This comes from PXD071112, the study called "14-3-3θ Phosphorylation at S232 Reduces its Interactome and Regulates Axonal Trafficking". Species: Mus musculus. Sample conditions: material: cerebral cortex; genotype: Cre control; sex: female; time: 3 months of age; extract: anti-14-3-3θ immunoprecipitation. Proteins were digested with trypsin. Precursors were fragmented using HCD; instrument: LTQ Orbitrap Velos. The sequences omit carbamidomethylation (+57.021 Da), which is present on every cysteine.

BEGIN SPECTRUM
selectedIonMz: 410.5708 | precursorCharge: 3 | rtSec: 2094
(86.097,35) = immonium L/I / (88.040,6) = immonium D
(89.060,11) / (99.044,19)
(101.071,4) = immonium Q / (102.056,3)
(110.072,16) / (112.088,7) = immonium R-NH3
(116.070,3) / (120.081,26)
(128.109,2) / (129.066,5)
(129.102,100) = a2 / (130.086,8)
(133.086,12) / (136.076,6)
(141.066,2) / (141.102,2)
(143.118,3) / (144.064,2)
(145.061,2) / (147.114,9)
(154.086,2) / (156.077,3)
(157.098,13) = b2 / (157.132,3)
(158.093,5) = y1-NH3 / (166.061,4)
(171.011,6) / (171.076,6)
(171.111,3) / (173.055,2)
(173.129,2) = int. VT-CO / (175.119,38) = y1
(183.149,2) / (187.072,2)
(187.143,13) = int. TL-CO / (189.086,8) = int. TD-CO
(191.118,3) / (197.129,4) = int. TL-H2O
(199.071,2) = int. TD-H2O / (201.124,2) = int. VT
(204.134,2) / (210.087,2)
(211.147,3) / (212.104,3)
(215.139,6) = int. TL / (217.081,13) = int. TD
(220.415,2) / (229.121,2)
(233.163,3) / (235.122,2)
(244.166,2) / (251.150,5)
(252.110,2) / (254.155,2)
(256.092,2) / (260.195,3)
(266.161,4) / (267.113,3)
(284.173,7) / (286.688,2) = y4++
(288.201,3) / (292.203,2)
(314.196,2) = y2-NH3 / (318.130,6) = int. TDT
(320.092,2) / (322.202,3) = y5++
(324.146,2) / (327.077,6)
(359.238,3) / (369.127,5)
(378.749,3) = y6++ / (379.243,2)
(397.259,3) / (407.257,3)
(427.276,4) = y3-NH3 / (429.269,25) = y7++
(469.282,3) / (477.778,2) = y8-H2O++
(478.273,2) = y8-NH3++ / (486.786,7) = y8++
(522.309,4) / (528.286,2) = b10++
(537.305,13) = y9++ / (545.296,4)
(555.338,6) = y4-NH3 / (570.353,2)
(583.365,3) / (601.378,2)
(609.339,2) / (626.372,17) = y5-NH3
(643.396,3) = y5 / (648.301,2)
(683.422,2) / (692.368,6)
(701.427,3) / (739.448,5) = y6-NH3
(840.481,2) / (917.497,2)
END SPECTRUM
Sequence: GVTDTLAQIRR
How sure: 99%
Modified residues: none; Molecular formula: C51H92N18O17; Calculated monoisotopic mass: 1228.6888 Da; Error: +1.5 ppm; Bond coverage: 7 of 10; Organism: Mus musculus; Measured neutral mass: 1228.691 Da; Order not shown by the fragments: G1-V2, Q8-R10